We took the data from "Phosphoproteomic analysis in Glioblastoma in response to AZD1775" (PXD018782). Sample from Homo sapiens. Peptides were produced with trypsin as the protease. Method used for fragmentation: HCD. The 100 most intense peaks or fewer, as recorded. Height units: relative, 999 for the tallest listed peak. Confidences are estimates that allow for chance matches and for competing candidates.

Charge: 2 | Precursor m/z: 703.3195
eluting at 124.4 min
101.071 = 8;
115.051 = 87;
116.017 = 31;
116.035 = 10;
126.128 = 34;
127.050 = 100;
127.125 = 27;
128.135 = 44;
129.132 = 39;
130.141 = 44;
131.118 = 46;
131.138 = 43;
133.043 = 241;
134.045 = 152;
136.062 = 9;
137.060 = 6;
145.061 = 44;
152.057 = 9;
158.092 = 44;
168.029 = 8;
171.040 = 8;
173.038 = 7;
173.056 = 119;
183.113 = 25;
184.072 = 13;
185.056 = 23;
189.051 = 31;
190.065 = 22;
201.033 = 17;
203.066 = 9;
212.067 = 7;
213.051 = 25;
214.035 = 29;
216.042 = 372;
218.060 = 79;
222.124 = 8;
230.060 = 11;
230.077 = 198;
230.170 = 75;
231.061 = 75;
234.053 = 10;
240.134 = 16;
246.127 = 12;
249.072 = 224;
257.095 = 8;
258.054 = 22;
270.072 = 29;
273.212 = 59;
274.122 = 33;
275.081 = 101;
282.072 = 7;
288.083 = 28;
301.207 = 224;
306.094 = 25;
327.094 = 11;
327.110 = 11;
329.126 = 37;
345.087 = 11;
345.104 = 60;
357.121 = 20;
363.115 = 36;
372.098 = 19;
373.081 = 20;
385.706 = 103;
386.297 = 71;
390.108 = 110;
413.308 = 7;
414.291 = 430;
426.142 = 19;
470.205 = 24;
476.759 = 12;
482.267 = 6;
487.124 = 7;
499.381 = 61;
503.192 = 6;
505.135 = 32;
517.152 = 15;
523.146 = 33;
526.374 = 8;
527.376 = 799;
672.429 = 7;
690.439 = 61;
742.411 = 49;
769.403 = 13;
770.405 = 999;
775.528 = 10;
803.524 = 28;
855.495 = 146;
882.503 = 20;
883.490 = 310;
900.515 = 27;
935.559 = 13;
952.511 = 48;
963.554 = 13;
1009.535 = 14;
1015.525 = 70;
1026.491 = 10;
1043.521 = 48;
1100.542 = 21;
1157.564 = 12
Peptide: (+229.16)-ALLY(+79.97)LC(+57.02)GGDD (99%)
Mass error: +3.2 ppm; Backbone bonds with an ion: 8 of 9; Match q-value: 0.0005
Fragment matches:
| m/z | ion |
|---|---|
| 115.051 | int GG |
| 116.035 | y_1-H2O |
| 126.128 | reporter ion |
| 127.125 | reporter ion |
| 128.135 | reporter ion |
| 129.132 | reporter ion |
| 130.141 | reporter ion |
| 131.138 | reporter ion |
| 133.043 | immonium C(cam) |
| 145.061 | int GD-CO |
| 173.056 | int GD |
| 190.065 | int C(+57.02)G-CO |
| 216.042 | immonium Y(ph) |
| 218.060 | int C(+57.02)G |
| 230.077 | int GGD |
| 230.170 | intact tag |
| 231.061 | y_2-H2O |
| 246.127 | int LC(+57.02)-CO |
| 249.072 | y_2 |
| 273.212 | a_1 |
| 274.122 | int LC(+57.02) |
| 275.081 | int C(+57.02)GG |
| 288.083 | y_3-H2O |
| 301.207 | b_1 |
| 306.094 | y_3 |
| 329.126 | int LY(+79.97)-CO |
| 345.104 | y_4-H2O |
| 357.121 | int LY(+79.97) |
| 363.115 | y_4 |
| 386.297 | a_2 |
| 390.108 | int C(+57.02)GGD |
| 414.291 | b_2 |
| 470.205 | int LLY(+79.97) |
| 499.381 | a_3 |
| 505.135 | y_5-H2O |
| 517.152 | int Y(+79.97)LC(+57.02) |
| 523.146 | y_5 |
| 527.376 | b_3 |
| 742.411 | a_4 |
| 770.405 | b_4 |
| 855.495 | a_5 |
| 883.490 | b_5 |
| 1015.525 | a_6 |
| 1043.521 | b_6 |
| 1100.542 | b_7 |
| 1157.564 | b_8 |